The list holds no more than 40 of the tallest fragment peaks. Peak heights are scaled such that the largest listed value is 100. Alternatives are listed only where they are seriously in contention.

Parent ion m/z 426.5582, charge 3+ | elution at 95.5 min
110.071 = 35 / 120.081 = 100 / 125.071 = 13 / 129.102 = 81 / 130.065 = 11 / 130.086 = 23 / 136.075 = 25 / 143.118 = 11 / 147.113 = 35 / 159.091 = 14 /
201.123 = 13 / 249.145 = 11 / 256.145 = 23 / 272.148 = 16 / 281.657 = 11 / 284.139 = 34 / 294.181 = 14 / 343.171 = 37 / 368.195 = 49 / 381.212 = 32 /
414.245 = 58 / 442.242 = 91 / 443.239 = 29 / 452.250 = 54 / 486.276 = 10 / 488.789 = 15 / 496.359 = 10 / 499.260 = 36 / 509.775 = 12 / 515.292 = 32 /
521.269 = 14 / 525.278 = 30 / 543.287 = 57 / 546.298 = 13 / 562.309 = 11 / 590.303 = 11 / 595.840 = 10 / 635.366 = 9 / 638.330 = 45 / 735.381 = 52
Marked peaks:
m/z 147.11: y1 +K
m/z 294.18: y2 +F
m/z 381.21: y3 +S
m/z 452.25: y4 +A
m/z 638.33: y5 +W
m/z 735.38: y6 +P
m/z 368.20: y6²⁺
m/z 343.17: b3 +REG
m/z 442.24: b4 +V
m/z 543.29: b5 +T
m/z 272.15: b5²⁺
m/z 129.10: y1-H2O
m/z 130.09: y1-NH3
m/z 525.28: b5-H2O
m/z 414.25: a4
m/z 515.29: a5
m/z 201.12: internal-VT
m/z 256.15: internal-PW-CO
m/z 284.14: internal-PW
m/z 120.08: F immonium
m/z 159.09: W immonium
Matches:
  REGVTPWASFK (0.99)
Modifications: none
Theoretical neutral mass: 1276.6564 Da
Mass error: -2.9 ppm
Share of listed intensity explained: 75%
Cleavages seen: 8 of 10
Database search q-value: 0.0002
Order not shown by the fragments: R1-G3

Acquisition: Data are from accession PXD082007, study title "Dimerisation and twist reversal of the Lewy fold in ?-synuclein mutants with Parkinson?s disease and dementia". The sample was sourced from Homo sapiens. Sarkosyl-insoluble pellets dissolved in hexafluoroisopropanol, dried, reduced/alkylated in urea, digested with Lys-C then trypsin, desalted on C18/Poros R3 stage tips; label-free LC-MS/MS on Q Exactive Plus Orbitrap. The protease used was trypsin. Fragmentation = HCD.